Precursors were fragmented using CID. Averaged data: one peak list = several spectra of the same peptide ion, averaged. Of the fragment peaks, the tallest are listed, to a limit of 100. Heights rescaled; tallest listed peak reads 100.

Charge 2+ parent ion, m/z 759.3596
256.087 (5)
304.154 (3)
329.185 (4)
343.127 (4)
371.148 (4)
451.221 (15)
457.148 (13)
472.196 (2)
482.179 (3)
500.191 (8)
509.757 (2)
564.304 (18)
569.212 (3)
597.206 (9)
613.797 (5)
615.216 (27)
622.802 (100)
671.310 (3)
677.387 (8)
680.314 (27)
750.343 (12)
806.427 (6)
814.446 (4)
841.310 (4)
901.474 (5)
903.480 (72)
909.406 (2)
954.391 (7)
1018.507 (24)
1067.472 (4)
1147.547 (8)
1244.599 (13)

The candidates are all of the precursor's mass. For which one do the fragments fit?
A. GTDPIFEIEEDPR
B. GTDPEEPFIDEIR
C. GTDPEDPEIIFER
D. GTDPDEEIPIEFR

Answer: C (GTDPEDPEIIFER). Matched b and y ions per candidate: 5 for A, 8 for B, 18 for C and 11 for D.

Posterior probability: 0.99
Assigned peaks:
304.154 → y2
451.221 → y3
564.304 → y4
677.387 → y5
806.427 → y6
903.480 → y7
1018.507 → y8
509.757 → y8²⁺
1147.547 → y9
1244.599 → y10
622.802 → y10²⁺
680.314 → y11²⁺
371.148 → b4
500.191 → b5
615.216 → b6
841.310 → b8
954.391 → b9
1067.472 → b10
613.797 → y10-H2O²⁺
671.310 → y11-H2O²⁺
256.087 → b3-H2O
482.179 → b5-H2O
597.206 → b6-H2O
472.196 → a5
750.343 → precursor-H2O²⁺
457.148 → internal DPED